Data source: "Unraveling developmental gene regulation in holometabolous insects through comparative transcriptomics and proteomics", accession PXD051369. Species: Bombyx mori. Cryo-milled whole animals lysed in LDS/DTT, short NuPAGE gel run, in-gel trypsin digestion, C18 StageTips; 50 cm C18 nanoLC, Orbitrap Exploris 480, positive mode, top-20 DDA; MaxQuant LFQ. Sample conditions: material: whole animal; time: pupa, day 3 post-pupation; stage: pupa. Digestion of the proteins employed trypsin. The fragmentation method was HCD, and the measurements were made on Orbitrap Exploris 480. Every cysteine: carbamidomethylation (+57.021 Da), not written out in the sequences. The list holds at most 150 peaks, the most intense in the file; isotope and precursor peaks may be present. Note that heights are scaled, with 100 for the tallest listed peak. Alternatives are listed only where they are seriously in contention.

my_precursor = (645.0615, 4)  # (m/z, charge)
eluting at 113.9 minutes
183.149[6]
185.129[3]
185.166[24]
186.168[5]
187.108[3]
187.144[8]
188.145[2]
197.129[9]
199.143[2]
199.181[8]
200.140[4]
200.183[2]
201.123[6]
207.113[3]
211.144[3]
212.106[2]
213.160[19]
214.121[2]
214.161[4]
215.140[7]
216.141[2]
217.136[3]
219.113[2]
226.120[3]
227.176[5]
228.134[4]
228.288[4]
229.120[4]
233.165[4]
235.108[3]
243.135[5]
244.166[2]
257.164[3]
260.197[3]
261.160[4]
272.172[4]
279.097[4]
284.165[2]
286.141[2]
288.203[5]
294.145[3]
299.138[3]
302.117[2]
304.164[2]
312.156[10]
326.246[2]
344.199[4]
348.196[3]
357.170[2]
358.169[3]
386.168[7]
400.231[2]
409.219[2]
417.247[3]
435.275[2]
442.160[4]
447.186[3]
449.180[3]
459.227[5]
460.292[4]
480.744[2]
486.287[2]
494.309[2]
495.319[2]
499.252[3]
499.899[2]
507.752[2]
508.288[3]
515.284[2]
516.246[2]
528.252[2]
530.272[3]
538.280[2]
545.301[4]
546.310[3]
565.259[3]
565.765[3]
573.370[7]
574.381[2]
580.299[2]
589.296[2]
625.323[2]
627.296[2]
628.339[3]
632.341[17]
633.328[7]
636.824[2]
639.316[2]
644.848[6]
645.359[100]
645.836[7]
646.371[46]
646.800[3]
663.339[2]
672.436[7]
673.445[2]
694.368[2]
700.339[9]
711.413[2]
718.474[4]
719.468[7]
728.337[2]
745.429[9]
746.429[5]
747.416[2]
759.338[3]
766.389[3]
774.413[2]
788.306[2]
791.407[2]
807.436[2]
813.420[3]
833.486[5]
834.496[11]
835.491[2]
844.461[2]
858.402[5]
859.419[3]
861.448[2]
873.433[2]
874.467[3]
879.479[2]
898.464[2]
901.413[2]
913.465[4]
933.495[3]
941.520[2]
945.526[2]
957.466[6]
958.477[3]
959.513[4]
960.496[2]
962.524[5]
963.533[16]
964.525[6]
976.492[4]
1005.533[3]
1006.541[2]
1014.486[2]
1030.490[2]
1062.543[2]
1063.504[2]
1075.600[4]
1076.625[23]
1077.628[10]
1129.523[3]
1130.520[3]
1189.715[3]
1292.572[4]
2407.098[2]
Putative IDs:
  DKHYDELIDYYYDVLSQEIR (good)
Mods: none
Calculated monoisotopic mass: 2576.2071 Da
Error: +3.8 ppm
Explained intensity: 11%
Backbone bonds with an ion: 12 of 19
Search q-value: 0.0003
Protein match: CHK kinase-like domain-containing protein (101744771, A0A8R2DNN7)
Protein's organism: Bombyx mori
Identified fragments: 226.120 [b2-H2O], 288.203 [y2], 417.247 [y3], 507.752 [b8++], 545.301 [y4], 565.259 [b9++], 565.765 [b9++ iso1], 632.341 [y5], 646.800 [b10++], 728.337 [b11++], 745.429 [y6], 746.429 [y6 iso1], 788.306 [b6], 901.413 [b7], 941.520 [y8-H2O], 959.513 [y8], 1014.486 [b8], 1129.523 [b9], 1130.520 [b9 iso1], 1292.572 [b10]